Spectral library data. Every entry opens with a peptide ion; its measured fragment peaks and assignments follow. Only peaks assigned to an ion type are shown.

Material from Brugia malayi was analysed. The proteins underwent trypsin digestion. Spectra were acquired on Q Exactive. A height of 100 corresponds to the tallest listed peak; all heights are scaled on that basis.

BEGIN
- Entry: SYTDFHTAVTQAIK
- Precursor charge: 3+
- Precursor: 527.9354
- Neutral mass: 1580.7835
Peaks
m_z: 831.49 relInt: 7.4 ion: y8
m_z: 730.44 relInt: 5.2 ion: y7
m_z: 666.35 relInt: 43.5 ion: y12 2+
m_z: 659.41 relInt: 4.7 ion: y6
m_z: 657.34 relInt: 9.2 ion: y12-H2O 2+
m_z: 642.38 relInt: 15.5 ion: y6-NH3
m_z: 615.83 relInt: 3.4 ion: y11 2+
m_z: 558.31 relInt: 5.9 ion: y10 2+
m_z: 549.31 relInt: 4.4 ion: y10-H2O 2+
m_z: 521.93 relInt: 4.6 ion: prec-H2O 3+
m_z: 501.21 relInt: 4.4 ion: int. TDFH
m_z: 484.78 relInt: 5.4 ion: y9 2+
m_z: 475.77 relInt: 3.6 ion: y9-H2O 2+
m_z: 331.23 relInt: 3.2 ion: y3
m_z: 301.15 relInt: 3.3 ion: int. TQA
m_z: 285.13 relInt: 8.4 ion: int. FH
m_z: 260.20 relInt: 15.6 ion: y2
m_z: 251.10 relInt: 11.0 ion: b2
m_z: 239.11 relInt: 4.2 ion: int. HT
m_z: 230.11 relInt: 5.1 ion: int. TQ
m_z: 223.11 relInt: 100.0 ion: a2
m_z: 217.08 relInt: 3.8 ion: int. TD
m_z: 185.13 relInt: 5.6 ion: int. AI
m_z: 157.13 relInt: 13.4 ion: int. AI-CO
m_z: 147.11 relInt: 24.0 ion: y1
m_z: 136.08 relInt: 51.8 ion: imm Y
m_z: 130.09 relInt: 15.9 ion: y1-NH3
m_z: 129.10 relInt: 21.4 ion: y1-H2O
m_z: 120.08 relInt: 12.0 ion: imm F
m_z: 110.07 relInt: 42.6 ion: imm H
m_z: 101.07 relInt: 7.8 ion: imm Q
END
Match probability: 99%